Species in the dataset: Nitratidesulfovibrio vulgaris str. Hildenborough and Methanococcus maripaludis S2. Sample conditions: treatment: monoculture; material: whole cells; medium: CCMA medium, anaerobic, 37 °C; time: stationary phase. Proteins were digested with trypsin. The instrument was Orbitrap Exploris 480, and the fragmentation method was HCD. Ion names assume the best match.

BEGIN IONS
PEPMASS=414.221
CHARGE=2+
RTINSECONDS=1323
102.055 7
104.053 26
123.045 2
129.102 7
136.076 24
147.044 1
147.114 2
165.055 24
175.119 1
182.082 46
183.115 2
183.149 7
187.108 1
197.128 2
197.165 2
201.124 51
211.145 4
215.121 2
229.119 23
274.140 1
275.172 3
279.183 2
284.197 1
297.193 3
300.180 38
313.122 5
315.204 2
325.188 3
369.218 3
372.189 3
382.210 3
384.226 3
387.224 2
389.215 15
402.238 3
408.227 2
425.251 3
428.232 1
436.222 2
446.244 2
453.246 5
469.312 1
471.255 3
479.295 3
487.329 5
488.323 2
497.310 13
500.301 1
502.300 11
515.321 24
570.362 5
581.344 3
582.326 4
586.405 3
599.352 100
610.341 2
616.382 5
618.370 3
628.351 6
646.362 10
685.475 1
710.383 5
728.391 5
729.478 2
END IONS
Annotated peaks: 104.053 immonium M, 136.076 immonium Y, 182.082 y1, 274.140 internal-SVS, 297.193 b3-H2O, 313.122 y2, 315.204 b3, 384.226 b4-H2O, 387.224 internal-SVSL, 402.238 b4, 487.329 a5, 497.310 b5-H2O, 515.321 b5, 618.370 a6, 628.351 b6-H2O, 646.362 b6
Possible sequences:
1) KSVSLMY - 95%
Mods: none | Monoisotopic mass: 826.4259 Da | Measured neutral mass: 826.427 Da